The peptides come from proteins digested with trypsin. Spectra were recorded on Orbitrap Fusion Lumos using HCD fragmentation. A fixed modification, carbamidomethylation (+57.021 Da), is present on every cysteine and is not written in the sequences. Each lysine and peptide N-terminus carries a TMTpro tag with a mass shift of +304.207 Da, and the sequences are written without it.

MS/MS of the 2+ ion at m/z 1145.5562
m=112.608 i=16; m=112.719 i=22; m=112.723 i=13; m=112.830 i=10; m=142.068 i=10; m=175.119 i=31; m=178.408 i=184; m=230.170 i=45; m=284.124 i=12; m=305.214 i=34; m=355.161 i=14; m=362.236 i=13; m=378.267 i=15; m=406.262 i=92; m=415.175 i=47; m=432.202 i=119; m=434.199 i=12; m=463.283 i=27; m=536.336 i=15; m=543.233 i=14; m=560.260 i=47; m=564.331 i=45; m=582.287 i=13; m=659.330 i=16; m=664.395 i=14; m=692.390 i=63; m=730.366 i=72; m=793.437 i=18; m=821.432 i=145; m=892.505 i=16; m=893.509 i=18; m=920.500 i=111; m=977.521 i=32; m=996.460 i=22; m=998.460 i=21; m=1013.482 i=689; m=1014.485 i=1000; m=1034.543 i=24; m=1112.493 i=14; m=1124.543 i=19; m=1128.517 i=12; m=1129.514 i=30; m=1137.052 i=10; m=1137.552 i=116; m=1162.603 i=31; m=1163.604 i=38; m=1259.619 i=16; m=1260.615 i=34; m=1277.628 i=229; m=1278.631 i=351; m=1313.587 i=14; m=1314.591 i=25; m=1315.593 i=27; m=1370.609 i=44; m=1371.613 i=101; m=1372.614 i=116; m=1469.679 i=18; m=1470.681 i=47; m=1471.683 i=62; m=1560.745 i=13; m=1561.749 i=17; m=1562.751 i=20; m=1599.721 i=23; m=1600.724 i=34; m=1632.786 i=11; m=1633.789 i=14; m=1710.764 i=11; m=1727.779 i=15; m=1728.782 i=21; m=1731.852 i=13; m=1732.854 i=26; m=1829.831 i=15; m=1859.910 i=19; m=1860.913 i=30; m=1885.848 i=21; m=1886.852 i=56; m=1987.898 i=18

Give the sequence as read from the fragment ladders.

Neutral precursor mass: 2289.098 Da, from m/z 1145.5562 at charge 2+.

y series, C-terminal end first, starting from the mass of water plus a proton (19.018):
y1 175.119: +156.101 = R
y3 432.202: +257.083 = a gap that could be C(+57.02) + P, or E + Q
y4 560.260: +128.058 = Q
y5 659.330: +99.070 = V
y6 730.366: +71.036 = A
y? 1013.482: +283.116 = a gap that could be P + W
y? 1128.517: +115.035 = D
y? 1313.587: +185.070 = a gap that could be A + N, or G + Q
y? 1370.609: +57.022 = G
y? 1469.679: +99.070 = V
The whole peptide (MH+) lies 820.43 above the last y ion, matching an unread stretch

For the b series, read from the N-terminus and start from a proton (1.007):
b1 406.262: +405.255 = T with the terminal +304.21
b2 463.283: +57.021 = G
b3 564.331: +101.048 = T
b4 692.390: +128.059 = Q
b5 821.432: +129.042 = E
b6 920.500: +99.068 = V
b7 977.521: +57.021 = G
b8 1034.543: +57.022 = G
b9 1162.603: +128.060 = Q
b10 1277.628: +115.025 = D
b? 1560.745: +283.117 = a gap that could be P + W

The steps fix TGTQEVGGQD(283.117 Da)AVQ(257.083 Da)R, where a mass stands for residues that they leave open.

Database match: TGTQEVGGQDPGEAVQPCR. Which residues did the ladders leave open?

PGE weighs 283.117, for the gap of 283.117.
PC(+57.02) weighs 257.083, for the gap of 257.083.
Calculated mass 2289.098 Da; observed 2289.098 Da.

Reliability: 0.99
What each peak is:
* 175.12 = y1 +R
* 432.20 = y3 +PC
* 560.26 = y4 +Q
* 659.33 = y5 +V
* 730.37 = y6 +A
* 1013.48 = y9 +PGE
* 1128.52 = y10 +D
* 1313.59 = y12 +GQ
* 1370.61 = y13 +G
* 1469.68 = y14 +V
* 406.26 = b1 +T
* 463.28 = b2 +G
* 564.33 = b3 +T
* 692.39 = b4 +Q
* 821.43 = b5 +E
* 920.50 = b6 +V
* 977.52 = b7 +G
* 1034.54 = b8 +G
* 1162.60 = b9 +Q
* 1277.63 = b10 +D
* 1560.75 = b13 +PGE
* 415.18 = y3-NH3
* 543.23 = y4-NH3
* 996.46 = y9-NH3
* 1259.62 = b10-H2O
* 378.27 = a1
* 536.34 = a3
* 664.40 = a4
* 793.44 = a5
* 892.51 = a6
* 1137.05 = precursor-NH3^2+
* 284.12 = int PGE
* 355.16 = int PGEA
* 582.29 = int PGEAVQ
* 305.21 = whole tag
* 893.51 = a6 M+1
* 1163.60 = b9 M+1
* 1278.63 = b10 M+1
* 1561.75 = b13 M+1
* 1562.75 = b13 M+2